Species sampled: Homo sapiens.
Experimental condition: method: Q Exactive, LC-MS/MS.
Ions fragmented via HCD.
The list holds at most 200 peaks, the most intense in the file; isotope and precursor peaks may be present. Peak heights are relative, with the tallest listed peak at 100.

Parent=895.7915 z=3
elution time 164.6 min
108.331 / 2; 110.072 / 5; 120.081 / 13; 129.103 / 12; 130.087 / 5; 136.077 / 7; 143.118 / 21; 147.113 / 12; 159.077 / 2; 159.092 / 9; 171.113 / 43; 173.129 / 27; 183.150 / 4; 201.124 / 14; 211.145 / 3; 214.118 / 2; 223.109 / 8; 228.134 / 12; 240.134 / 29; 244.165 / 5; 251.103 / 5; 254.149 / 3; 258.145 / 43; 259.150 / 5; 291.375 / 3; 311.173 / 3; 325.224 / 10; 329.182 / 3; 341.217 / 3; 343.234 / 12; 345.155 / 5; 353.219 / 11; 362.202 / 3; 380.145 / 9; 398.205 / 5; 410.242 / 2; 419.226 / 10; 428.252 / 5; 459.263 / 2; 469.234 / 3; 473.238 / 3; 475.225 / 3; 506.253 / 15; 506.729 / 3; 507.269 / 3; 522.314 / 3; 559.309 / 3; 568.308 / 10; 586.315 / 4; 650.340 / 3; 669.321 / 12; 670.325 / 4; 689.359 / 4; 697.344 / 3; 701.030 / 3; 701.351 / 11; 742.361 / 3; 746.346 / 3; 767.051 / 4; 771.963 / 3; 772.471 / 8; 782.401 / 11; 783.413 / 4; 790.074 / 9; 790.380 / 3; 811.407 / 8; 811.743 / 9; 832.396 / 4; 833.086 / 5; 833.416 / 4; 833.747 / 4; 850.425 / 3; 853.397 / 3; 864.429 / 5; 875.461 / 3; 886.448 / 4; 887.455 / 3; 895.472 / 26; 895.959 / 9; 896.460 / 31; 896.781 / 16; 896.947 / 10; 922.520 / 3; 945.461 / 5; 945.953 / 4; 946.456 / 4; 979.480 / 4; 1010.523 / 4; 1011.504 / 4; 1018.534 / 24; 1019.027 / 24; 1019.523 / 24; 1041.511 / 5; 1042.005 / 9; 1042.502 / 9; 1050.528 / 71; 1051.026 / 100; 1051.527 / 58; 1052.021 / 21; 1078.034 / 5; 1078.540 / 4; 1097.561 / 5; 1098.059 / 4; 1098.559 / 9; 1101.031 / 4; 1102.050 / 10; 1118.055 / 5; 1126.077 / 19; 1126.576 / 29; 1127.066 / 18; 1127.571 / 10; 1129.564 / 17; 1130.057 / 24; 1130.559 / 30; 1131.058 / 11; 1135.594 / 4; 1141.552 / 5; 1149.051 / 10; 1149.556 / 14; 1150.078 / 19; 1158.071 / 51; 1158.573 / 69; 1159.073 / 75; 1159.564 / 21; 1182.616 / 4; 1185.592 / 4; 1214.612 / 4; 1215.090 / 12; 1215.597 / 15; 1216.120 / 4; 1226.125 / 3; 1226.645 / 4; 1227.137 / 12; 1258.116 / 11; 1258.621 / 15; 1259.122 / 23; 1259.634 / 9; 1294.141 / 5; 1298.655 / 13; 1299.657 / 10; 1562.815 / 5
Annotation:
m/z 147.113: y1 +K
m/z 362.202: y3 +SQ
m/z 419.226: y4 +G
m/z 506.253: y5 +S
m/z 669.321: y6 +Y
m/z 782.401: y7 +L
m/z 1010.523: y9 +DI
m/z 945.461: y16^2
m/z 1050.528: y18^2 +PL
m/z 1101.031: y19^2 +T
m/z 1129.564: y20^2 +G
m/z 1158.071: y21^2 +G
m/z 1214.612: y22^2 +L
m/z 1258.116: y23^2 +S
m/z 171.113: b2 +VA
m/z 258.145: b3 +S
m/z 428.252: b5 +LG
m/z 586.315: b7 +GT
m/z 689.359: b13^2
m/z 129.103: y1-H2O
m/z 130.087: y1-NH3
m/z 1018.534: y18-CH4SO^2
m/z 1041.511: y18-H2O^2
m/z 1042.005: y18-NH3^2
m/z 1097.561: y20-CH4SO^2
m/z 1126.077: y21-CH4SO^2
m/z 1149.051: y21-H2O^2
m/z 1182.616: y22-CH4SO^2
m/z 1226.125: y23-CH4SO^2
m/z 240.134: b3-H2O
m/z 353.219: b4-H2O
m/z 410.242: b5-H2O
m/z 568.308: b7-H2O
m/z 143.118: a2
m/z 159.077: int(AS)
m/z 173.129: int(SL-CO)
m/z 183.150: int(PL-CO)
m/z 201.124: int(SL)
m/z 211.145: int(PL)
m/z 223.109: int(YS-CO)
m/z 228.134: int(LGG)
m/z 251.103: int(YS)
m/z 329.182: int(ASLG)
m/z 136.077: imm. Y
m/z 259.150: b3+i
m/z 670.325: y6+i
m/z 1042.502: y18-NH3^2+i
m/z 1051.026: y18^2+i
m/z 1051.527: y18^2+2i
m/z 1052.021: y18^2+3i
m/z 1098.059: y20-CH4SO^2+i
m/z 1098.559: y20-CH4SO^2+2i
m/z 1126.576: y21-CH4SO^2+i
m/z 1130.057: y20^2+i
m/z 1130.559: y20^2+2i
m/z 1131.058: y20^2+3i
m/z 1149.556: y21-H2O^2+i
m/z 1158.573: y21^2+i
m/z 1159.073: y21^2+2i
m/z 1258.621: y23^2+i
m/z 1259.122: y23^2+2i
m/z 1259.634: y23^2+3i
Putative peptide: VASLGGTPLYM[Oxidation]DRQGIDILYSGSQK [almost certain]
Modified residues: oxidation on M11 | Monoisotopic mass: 2684.3480 Da | Protein match: Alanine--glyoxylate aminotransferase (AGXT, P21549) | Taxon: Homo sapiens | Stretches of unproven order: V1-A2, P8-L9, Y10-R13, Q14-I16, D17-I18, S23-Q24